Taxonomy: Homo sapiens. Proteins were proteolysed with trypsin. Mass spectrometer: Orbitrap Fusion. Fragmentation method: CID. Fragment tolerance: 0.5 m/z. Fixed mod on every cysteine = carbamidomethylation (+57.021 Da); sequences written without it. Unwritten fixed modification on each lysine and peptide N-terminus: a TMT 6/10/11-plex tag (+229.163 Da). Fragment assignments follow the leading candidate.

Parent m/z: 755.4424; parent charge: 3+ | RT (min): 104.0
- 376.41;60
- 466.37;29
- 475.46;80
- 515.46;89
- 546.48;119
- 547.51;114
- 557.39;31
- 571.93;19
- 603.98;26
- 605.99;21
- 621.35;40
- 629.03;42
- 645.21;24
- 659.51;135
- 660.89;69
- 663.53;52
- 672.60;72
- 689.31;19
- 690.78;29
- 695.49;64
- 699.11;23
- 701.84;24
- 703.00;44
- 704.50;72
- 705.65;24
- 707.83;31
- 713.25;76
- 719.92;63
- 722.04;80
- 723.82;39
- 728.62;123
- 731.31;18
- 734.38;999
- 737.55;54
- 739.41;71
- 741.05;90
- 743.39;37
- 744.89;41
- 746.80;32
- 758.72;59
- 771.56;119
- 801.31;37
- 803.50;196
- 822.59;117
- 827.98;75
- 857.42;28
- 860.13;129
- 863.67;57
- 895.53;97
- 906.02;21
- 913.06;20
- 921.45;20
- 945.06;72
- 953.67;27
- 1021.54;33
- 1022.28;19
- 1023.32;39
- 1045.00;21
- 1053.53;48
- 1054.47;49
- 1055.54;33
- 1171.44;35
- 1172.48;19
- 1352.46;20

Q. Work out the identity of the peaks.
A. y1 at 376.41, y2 at 475.46, y3 at 546.48, y4 at 659.51, y5 at 758.72, y11^2 at 822.59, y13^2 at 953.67, b3 at 621.35, b6^2 at 603.98, b7^2 at 660.89, b8^2 at 704.50, b10^2 at 803.50, b11^2 at 860.13, b12^2 at 895.53

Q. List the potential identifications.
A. EM(+15.99)DKDLNSVVIAVK [99%]

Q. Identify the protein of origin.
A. Phosphofurin acidic cluster sorting protein 1 (PACS1, Q6VY07), residues 133 to 146.

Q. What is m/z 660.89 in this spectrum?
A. The peak at m/z 660.89 is assigned to b7^2, which represents the first 7 residues (EMDKDLN), charge 2+.

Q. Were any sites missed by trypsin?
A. The count is 1, after K4.

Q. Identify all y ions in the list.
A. y1, y2, y3, y4, y5, y11 and y13.